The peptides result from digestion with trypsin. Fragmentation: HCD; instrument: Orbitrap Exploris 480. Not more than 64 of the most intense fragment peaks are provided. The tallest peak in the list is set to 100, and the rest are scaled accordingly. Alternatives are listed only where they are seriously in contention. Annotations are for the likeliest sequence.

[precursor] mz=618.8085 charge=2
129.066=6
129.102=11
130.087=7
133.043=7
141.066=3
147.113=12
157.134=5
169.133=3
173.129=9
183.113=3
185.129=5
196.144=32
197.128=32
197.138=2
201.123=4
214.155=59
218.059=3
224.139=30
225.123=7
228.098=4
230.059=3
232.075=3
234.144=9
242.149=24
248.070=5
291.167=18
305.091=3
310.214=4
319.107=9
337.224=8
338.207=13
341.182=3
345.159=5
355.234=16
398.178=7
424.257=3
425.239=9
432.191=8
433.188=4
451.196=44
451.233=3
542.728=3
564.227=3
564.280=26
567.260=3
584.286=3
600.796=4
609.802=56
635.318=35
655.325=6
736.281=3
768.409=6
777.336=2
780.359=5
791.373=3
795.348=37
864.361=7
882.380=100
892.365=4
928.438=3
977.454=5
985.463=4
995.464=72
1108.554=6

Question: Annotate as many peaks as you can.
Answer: 129.10 y1-H2O, 130.09 y1-NH3, 133.04 immonium C(cam), 147.11 y1, 157.13 internal AL-CO, 173.13 internal LS-CO, 183.11 internal LS-H2O, 185.13 internal AL, 201.12 internal LS, 214.16 a2, 218.06 internal C(+57.02)G, 224.14 b2-H2O, 225.12 b2-NH3, 230.06 internal SC(+57.02)-H2O, 232.08 internal C(+57.02)A, 234.14 y2, 242.15 b2, 248.07 internal SC(+57.02), 291.17 y3, 305.09 internal C(+57.02)GS, 319.11 internal SC(+57.02)A, 337.22 b3-H2O, 338.21 b3-NH3, 345.16 internal C(+57.02)AL, 355.23 b3, 398.18 y7^2, 424.26 b4-H2O, 425.24 b4-NH3, 432.19 internal LSC(+57.02)A, 433.19 y4-H2O, 451.20 y4, 564.28 y5, 584.29 b5-H2O, 609.80 parent-H2O^2, 635.32 y6, 655.33 b6-H2O, 768.41 b7-H2O, 777.34 y7-H2O, 795.35 y7, 864.36 y8-H2O, 882.38 y8, 928.44 b8-H2O, 977.45 y9-H2O, 985.46 b9-H2O, 995.46 y9, 1108.55 y10

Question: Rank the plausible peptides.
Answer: {"QLLSC(+57.02)ALC(+57.02)GSK": "99%"}

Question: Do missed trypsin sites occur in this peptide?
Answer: None were missed.